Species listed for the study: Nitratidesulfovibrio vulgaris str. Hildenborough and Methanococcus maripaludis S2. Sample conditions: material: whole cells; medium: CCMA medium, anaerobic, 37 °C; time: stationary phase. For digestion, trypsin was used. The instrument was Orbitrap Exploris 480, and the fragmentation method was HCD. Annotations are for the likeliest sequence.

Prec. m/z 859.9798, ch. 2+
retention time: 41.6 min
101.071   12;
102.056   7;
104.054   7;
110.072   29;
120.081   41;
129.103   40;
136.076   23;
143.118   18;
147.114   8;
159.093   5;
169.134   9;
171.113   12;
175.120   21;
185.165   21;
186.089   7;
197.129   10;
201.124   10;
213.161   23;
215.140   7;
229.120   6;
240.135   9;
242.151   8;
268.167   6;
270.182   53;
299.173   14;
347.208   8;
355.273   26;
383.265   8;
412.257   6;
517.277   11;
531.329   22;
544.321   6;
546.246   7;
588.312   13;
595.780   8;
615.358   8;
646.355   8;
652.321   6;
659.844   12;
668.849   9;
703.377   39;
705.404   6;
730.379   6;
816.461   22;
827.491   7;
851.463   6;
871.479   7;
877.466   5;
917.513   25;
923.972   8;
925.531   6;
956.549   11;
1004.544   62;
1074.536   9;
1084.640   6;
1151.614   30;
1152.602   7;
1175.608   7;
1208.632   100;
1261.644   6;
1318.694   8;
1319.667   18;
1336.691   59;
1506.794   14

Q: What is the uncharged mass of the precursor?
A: 1717.945 Da, found by subtracting 1.00728 from the m/z and multiplying the difference by 2.

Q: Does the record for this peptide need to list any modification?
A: No, none.

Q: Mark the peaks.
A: y1+ at 175.120, y3+ at 347.208, y5+ at 531.329, y6+ at 646.355, y7+ at 703.377, y8+ at 816.461, y9+ at 917.513, y10+ at 1004.544, y11+ at 1151.614, y12+ at 1208.632, y13+ at 1336.691, y13++ at 668.849, y15+ at 1506.794, b2+ at 213.161, b3+ at 270.182, b4+ at 383.265, y13-NH3+ at 1319.667, y13-H2O++ at 659.844, a2+ at 185.165, a4+ at 355.273, precursor-NH3++ at 851.463, internal LG-CO at 143.118, internal LG at 171.113, internal QG at 186.089, internal TL-H2O at 197.129, internal TL at 215.140, internal IQ at 242.151, internal GIQ at 299.173, internal LGIQ at 412.257, immonium Q at 101.071, immonium F at 120.081

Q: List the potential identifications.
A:
  VLGIQGFSTLGDALTAR (very high, 99%)